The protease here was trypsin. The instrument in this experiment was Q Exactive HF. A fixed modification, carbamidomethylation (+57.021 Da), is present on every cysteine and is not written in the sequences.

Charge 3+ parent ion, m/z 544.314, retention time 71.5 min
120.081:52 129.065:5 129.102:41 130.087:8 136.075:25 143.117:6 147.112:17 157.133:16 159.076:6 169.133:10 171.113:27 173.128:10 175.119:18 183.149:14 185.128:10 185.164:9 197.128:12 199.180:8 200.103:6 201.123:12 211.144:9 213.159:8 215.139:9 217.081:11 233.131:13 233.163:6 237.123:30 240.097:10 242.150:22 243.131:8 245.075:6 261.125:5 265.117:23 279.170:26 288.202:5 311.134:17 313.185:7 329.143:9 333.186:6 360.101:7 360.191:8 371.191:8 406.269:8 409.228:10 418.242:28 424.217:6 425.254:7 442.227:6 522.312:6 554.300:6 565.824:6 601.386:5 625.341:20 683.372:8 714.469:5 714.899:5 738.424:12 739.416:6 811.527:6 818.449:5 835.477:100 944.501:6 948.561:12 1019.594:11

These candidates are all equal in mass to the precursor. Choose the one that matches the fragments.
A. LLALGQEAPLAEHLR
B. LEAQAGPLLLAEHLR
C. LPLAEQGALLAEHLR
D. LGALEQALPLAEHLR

Result: D, LGALEQALPLAEHLR.

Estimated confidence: very high, 99%
Fragment ions: a2 143.12; b2 171.11; y1 175.12; b3 242.15; y2 288.20; int(EQA-H2O) 311.13; int(QAL) 313.19; int(EQA) 329.14; int(LEQ) 371.19; y7++ 418.24; int(ALEQ) 442.23; y4 554.30; y10-NH3++ 565.82; y5 625.34; b7 683.37; y6 738.42; y7-NH3 818.45; y7 835.48; y8 948.56; y9 1019.59